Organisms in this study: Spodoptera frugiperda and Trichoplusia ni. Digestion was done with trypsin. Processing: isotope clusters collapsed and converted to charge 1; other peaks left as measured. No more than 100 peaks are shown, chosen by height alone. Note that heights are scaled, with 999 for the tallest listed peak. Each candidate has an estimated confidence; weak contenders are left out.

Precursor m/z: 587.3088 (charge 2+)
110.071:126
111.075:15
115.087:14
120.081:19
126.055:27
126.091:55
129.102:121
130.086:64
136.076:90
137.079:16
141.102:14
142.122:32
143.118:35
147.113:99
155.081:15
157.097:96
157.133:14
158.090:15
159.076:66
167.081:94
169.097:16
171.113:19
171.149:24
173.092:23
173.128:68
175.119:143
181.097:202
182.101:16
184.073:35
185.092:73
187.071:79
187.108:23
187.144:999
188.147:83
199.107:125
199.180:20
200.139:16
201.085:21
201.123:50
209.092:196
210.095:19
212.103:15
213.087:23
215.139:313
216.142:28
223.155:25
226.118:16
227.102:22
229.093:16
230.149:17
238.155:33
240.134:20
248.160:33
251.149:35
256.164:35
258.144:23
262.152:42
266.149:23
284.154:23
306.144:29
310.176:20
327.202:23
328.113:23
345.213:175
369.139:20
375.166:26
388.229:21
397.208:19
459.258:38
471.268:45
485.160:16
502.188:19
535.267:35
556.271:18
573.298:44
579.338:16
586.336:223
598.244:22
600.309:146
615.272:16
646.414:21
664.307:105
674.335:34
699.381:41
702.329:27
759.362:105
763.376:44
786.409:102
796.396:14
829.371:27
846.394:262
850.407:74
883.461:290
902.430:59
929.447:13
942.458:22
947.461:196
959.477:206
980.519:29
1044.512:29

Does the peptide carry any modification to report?
The answer is no.

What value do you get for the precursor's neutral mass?
Taking the proton mass 1.00728 off the m/z and then multiplying by 2 gives 1172.603 Da.

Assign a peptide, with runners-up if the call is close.
TIISGENNPTK (near certain, 99%)

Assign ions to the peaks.
129.102 y1-H2O
130.086 y1-NH3
147.113 y1
187.144 a2
188.147 a2 isotope
215.139 b2
216.142 b2 isotope
230.149 y2-H2O
240.134 internal-ISG-H2O
248.160 y2
258.144 internal-ISG
327.202 y3-H2O
345.213 y3
459.258 y4
556.271 y5-NH3
573.298 y5
759.362 y7
829.371 y8-NH3
846.394 y8
942.458 y9-NH3
959.477 y9

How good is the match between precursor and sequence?
Compared with the calculated m/z (587.3091), the error amounts to -0.6 ppm.

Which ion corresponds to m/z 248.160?
The peak at m/z 248.160 is y2: the last 2 residues (TK), charge 1+.

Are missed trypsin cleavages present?
No missed sites.

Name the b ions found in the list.
b2.